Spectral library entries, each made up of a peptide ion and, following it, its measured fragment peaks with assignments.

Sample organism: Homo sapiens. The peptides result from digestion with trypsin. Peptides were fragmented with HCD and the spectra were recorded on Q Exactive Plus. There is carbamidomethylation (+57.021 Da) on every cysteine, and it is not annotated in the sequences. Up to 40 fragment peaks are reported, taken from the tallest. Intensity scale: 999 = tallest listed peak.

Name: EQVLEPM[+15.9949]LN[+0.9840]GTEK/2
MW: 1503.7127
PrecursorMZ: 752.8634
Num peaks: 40
102.055 144 a1
120.081 131
129.066 301
129.102 210 y1-18
147.076 165
147.113 170 y1
185.165 129 internal-VL-28
213.159 160 internal-VL
215.139 108 internal-LE-28
217.081 106
235.107 233
240.098 878 b2-18
241.081 157 b2-17
243.133 216 internal-LE
244.165 200
245.095 109 internal-PM[+15.9949]
258.108 833 b2
263.102 172
274.103 151 internal-N[+0.9840]GT
311.171 416
320.123 149
339.166 999 b3-18
357.177 398 b3
434.224 394 y4
435.151 117
452.250 144 b4-18
453.714 161 y8^2+
473.207 114 internal-PM[+15.9949]LN[+0.9840]
536.199 146
549.251 395 y5
662.335 219 y6
842.424 806 y8-64
888.412 116 y8-18
906.422 991 y8
953.460 137
971.466 137 y9-64
1017.455 115 y9-18
1035.453 155
1084.550 143 y10-64
1148.546 159 y10
ID confidence: 99%

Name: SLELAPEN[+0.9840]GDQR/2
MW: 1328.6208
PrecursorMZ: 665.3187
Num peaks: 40
101.071 115 immonium Q
102.055 262 immonium E
110.071 236
120.081 186
129.102 584
130.086 194
136.076 289
147.113 358
173.128 498 a2
175.119 559 y1
187.071 201
197.128 191
201.123 579 b2
215.138 304 internal-LE-28
226.119 149
229.118 114
243.133 279 internal-LE
246.157 182
258.144 179
276.156 132
277.118 155
303.177 604 y2
330.166 445 b3
359.191 108
443.247 115 b4
475.225 309 y4
550.297 125
567.325 999
584.304 193
587.277 119
590.252 299 y5
647.341 148
648.304 159
716.318 104
816.346 874 y7
832.397 101
845.364 103
887.378 264 y8
933.436 102
958.452 142
ID confidence: 99%